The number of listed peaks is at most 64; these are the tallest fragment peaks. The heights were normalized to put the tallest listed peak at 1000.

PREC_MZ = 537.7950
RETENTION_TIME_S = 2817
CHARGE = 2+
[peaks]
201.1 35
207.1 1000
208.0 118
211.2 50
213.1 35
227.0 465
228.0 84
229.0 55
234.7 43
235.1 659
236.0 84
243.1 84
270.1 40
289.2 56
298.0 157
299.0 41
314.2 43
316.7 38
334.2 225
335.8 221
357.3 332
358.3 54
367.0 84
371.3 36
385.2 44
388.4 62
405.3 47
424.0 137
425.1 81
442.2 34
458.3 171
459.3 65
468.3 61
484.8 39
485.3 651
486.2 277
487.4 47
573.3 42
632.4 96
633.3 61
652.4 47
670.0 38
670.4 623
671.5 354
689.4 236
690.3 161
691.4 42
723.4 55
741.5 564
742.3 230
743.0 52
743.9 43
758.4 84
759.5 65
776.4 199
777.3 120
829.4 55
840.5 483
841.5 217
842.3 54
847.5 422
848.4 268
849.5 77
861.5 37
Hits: {"SFVAPDTPLK": 0.40, "SFVPADTPLK": 0.35}
Neutral mass: 1073.575 Da
Interpreted peaks under the best match: y3 at 357.3 | y4 at 458.3 | y5 at 573.3 | y6 at 670.4 | y6++ at 335.8 | y7 at 741.5 | y7++ at 371.3 | y8 at 840.5 | b2 at 235.1 | b3 at 334.2 | b4 at 405.3 | y2-NH3 at 243.1 | y6-H2O at 652.4 | y7-H2O at 723.4 | a2 at 207.1 | y3 M+1 at 358.3 | y4 M+1 at 459.3 | y6 M+1 at 671.5 | y7 M+1 at 742.3 | y8 M+1 at 841.5

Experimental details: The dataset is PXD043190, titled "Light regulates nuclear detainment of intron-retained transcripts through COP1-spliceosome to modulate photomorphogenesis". The analysed material came from Arabidopsis thaliana. Protease for the digest: trypsin. Fragment spectra were generated by HCD and measured on Orbitrap Fusion. Low-resolution MS/MS; allow 0.5 m/z on fragment masses.